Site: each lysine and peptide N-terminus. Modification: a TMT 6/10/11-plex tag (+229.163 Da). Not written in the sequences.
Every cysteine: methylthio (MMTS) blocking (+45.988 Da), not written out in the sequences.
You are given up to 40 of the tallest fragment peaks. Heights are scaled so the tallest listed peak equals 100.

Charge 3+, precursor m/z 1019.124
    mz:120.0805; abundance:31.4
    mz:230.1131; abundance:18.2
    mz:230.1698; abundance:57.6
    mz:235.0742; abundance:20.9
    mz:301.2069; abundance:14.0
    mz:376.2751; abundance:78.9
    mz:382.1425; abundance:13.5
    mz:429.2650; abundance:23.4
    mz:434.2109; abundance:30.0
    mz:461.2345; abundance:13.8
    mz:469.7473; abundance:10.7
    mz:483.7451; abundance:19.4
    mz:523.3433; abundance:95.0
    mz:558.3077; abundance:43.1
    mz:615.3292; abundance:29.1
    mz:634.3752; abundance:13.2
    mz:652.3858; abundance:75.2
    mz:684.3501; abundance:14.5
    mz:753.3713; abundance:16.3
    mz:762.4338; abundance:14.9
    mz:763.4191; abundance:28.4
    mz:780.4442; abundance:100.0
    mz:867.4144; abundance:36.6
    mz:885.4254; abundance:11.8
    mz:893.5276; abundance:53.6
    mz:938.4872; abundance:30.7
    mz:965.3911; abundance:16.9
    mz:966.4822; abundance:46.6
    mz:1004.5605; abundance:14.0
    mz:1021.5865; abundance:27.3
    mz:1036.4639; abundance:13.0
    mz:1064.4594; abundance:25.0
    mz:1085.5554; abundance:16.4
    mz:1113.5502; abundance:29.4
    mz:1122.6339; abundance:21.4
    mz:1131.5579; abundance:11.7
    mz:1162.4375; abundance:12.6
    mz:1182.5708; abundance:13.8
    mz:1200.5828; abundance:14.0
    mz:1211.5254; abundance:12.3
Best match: AGAEGS(+79.97)S(+79.97)NVFSM(+15.99)FDQTQIQEFK [very high]
Chemical formula: C121[13C]8H199N29[15N]2O48P2S; Calculated monoisotopic mass: 3054.3489 Da; Share of listed intensity explained: 73%; Bonds covered: 12 of 21; Protein's organism: Mus musculus; Neutral mass: 3054.350 Da; Residues the ladder does not order: G2-A3, S6-V9, F10-Q15
Assigned peaks: [(120.08, "immonium F"), (230.11, "internal QT"), (230.17, "cleaved tag"), (235.07, "internal SM(+15.99)"), (301.21, "b1"), (376.28, "y1"), (382.14, "internal FSM(+15.99)"), (429.27, "b3"), (523.34, "y2"), (558.31, "b4"), (615.33, "b5"), (634.38, "y3-H2O"), (652.39, "y3"), (684.35, "b6-H3PO4"), (762.43, "y4-H2O"), (763.42, "y4-NH3"), (780.44, "y4"), (893.53, "y5"), (965.39, "b8-H3PO4"), (1004.56, "y6-NH3"), (1021.59, "y6"), (1064.46, "b9-H3PO4"), (1122.63, "y7"), (1162.44, "b9"), (1211.53, "b10-H3PO4")]

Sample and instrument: The material is from Mus musculus. Conditions of this sample: strain: C57BL/6J; material: quadriceps muscle; extract: TiO2 phosphopeptide enrichment (acetyl-lysine flow-through); sex: female; mixed groups: young, aged, aged + Corylin, pooled reference. Digestion of the proteins employed trypsin. Instrument for these spectra: Orbitrap Fusion Lumos.